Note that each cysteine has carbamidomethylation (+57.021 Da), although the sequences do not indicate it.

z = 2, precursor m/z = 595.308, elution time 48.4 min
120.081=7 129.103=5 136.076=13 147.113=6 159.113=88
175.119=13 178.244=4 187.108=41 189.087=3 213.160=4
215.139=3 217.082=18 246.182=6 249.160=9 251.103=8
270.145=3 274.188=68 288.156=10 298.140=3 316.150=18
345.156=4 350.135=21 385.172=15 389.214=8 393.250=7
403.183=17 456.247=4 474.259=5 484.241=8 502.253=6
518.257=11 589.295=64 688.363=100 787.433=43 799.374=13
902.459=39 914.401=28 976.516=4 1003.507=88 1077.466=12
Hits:
1. SVTDVVAEDVR | 0.99
PTMs: none; Bonds covered: 9 of 10; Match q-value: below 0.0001; From protein: Single-stranded DNA-binding protein (Moth_0129, Q2RM71); Protein positions: 91-101; Organism: Moorella thermoacetica; Measured neutral mass: 1188.601 Da; Order not shown by the fragments: S1-V2
Assigned peaks:
688.36	y6
1003.51	y9
159.11	a2
274.19	y2
589.30	y5
787.43	y7
187.11	b2
902.46	y8
316.15	VTD internal
217.08	TD internal
403.18	b4
385.17	b4-H2O
175.12	y1
518.26	y4
288.16	b3
484.24	b5-H2O
389.21	y3
502.25	b5
474.26	a5
189.09	TD-CO internal
298.14	VTD-H2O internal
270.15	b3-H2O

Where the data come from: The sample originates from Moorella thermoacetica ATCC 39073. Proteomics of the Moorella thermoacetica-CdS photosynthetic biohybrid system, aiming to clarify electron transport, CO2 fixation and energy production. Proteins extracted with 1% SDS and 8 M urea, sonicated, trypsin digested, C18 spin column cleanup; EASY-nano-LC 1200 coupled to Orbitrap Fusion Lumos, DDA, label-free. Recorded for this sample: strain: ATCC 39073. Enzyme: trypsin. How were the spectra acquired? On Orbitrap Fusion Lumos, using HCD.